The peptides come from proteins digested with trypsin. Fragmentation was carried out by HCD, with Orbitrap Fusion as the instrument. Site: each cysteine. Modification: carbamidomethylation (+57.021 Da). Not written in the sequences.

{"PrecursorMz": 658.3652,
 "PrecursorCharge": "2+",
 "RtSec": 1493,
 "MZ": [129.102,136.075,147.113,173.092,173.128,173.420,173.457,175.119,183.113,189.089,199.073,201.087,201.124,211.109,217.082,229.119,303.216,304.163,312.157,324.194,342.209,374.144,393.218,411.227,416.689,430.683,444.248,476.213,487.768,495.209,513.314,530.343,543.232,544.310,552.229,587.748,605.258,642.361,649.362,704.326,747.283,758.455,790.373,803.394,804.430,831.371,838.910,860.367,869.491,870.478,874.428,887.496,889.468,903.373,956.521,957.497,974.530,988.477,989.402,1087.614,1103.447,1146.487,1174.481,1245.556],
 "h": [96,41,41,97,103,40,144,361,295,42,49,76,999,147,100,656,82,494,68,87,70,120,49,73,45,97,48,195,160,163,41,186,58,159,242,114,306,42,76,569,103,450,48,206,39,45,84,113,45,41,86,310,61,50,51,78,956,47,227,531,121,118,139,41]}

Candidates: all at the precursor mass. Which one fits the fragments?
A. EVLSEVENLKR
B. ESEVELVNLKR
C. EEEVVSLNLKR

A
Matched b and y ions: 11 for A, 4 for B and 3 for C.

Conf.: secure
What each peak is: a2 = 201.124 | y8 = 974.530 | b2 = 229.119 | y9 = 1087.614 | y6 = 758.455 | y1 = 175.119 | y7 = 887.496 | y4 = 530.343 | y8++ = 487.768 | y9++ = 544.310 | b2-H2O = 211.109 | SE internal = 217.082 | b3-H2O = 324.194 | y2 = 303.216 | y8-NH3 = 957.497 | p-H2O++ = 649.362 | b4-H2O = 411.227 | y8-H2O = 956.521 | SE-H2O internal = 199.073 | y7++ = 444.248 | y7-H2O = 869.491 | SE-CO internal = 189.089 | y5-NH3 = 642.361 | y7-NH3 = 870.478 | y4-NH3 = 513.314